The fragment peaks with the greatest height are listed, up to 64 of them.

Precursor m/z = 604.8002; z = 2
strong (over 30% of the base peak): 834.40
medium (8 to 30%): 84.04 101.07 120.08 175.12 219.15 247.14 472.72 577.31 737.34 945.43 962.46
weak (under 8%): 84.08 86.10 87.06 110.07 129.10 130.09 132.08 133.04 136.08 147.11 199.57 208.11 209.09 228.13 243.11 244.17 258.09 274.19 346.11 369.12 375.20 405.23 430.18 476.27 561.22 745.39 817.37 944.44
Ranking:
#1 FVQPC[+57.0215]TAMVR (0.99)
Formula: C52H85N15O14S2
Calculated mass: 1207.5842 Da
Precursor error: +1.4 ppm
Share of listed intensity explained: 86%
Bonds covered: 8 of 9
Residues the ladder does not order: F1-V2
Marked peaks: y7 834.40 | F immonium 120.08 | a2 219.15 | Q immonium 101.07 | y8 962.46 | Q-17 immonium 84.04 | y6 737.34 | y8-17 945.43 | y1 175.12 | y5 577.31 | b2 247.14 | y8-18^2+ 472.72 | y4 476.27 | y7-17 817.37 | y3 405.23 | b3 375.20 | internal VQ 228.13 | internal PC[+57.0215] 258.09 | C(cam) immonium 133.04 | y8-18 944.44 | y2 274.19 | internal PC[+57.0215]TA 430.18 | internal PC[+57.0215]TAM 561.22

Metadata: The specimen is from Schistosoma mansoni. Experimental condition: material: esophageal fragment; time: adult, 45 days after mouse infection. The digestion used trypsin.